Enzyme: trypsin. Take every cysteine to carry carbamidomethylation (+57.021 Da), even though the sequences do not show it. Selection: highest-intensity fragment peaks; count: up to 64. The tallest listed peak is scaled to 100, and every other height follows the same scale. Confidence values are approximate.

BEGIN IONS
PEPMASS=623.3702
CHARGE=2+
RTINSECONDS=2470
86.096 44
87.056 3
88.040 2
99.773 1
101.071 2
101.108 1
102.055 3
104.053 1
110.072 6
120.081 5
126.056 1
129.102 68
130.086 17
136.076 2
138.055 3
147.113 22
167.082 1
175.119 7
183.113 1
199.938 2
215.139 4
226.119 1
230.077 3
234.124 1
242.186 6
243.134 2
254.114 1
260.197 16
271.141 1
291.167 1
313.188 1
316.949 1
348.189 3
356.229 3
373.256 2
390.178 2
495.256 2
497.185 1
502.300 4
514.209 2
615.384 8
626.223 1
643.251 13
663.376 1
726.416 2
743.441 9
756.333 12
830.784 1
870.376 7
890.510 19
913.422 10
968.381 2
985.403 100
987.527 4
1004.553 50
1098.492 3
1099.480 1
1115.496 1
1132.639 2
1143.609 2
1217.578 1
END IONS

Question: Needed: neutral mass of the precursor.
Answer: By the relation M = (m/z − 1.00728) × 2, M is 1244.726 Da.

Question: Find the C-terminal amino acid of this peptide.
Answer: R (arginine).

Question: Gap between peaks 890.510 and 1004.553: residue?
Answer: The spacing of 114.043 matches asparagine (N), whose residue mass is 114.043.

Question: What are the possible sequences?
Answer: IKNFQLEVVR
Match probability: 99%

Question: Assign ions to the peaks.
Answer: [(1004.55, "y8"), (86.10, "immonium L/I"), (890.51, "y7"), (743.44, "y6"), (615.38, "y5"), (175.12, "y1"), (242.19, "b2"), (120.08, "immonium F"), (502.30, "y4"), (987.53, "y8-NH3"), (356.23, "b3"), (87.06, "immonium N"), (102.06, "immonium E"), (101.07, "immonium Q"), (390.18, "internal NFQ"), (373.26, "y3"), (1132.64, "y9"), (101.11, "immonium K")]

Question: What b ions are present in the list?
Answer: b2 and b3.

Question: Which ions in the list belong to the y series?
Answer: y1, y3, y4, y5, y6, y7, y8 and y9.

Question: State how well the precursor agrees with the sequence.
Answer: m/z (calc) = 623.3693; error = +1.4 ppm.

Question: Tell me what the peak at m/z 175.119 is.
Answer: What appears at m/z 175.119 is y1, namely the last residue (R), charge 1+.